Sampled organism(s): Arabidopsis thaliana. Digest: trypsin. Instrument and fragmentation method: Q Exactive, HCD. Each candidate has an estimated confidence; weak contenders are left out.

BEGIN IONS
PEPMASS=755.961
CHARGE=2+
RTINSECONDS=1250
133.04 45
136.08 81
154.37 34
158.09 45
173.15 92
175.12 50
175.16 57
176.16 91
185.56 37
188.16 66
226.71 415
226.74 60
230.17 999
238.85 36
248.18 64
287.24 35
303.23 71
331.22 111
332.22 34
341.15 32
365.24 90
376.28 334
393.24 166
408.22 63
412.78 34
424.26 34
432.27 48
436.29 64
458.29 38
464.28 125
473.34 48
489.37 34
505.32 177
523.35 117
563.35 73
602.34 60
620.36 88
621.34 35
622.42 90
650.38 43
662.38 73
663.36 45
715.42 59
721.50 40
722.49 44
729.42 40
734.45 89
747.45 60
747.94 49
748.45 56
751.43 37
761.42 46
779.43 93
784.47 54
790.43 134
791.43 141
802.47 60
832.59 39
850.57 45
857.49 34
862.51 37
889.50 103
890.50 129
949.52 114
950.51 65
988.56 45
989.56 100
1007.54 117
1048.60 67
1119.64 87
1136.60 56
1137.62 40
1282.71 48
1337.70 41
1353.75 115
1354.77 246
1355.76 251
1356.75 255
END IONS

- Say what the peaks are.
    230.17 tag ion
  303.23 a1
  331.22 b1
  376.28 y1
  432.27 b2
  505.32 a3
  523.35 y2
  622.42 y3
  662.38 b4
  721.50 y4
  747.45 p-NH3²⁺
  790.43 b5
  889.50 b6
  988.56 b7

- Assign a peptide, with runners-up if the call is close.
  (+229.16)-TTTEQVVFK(+229.16) (confident, 99%)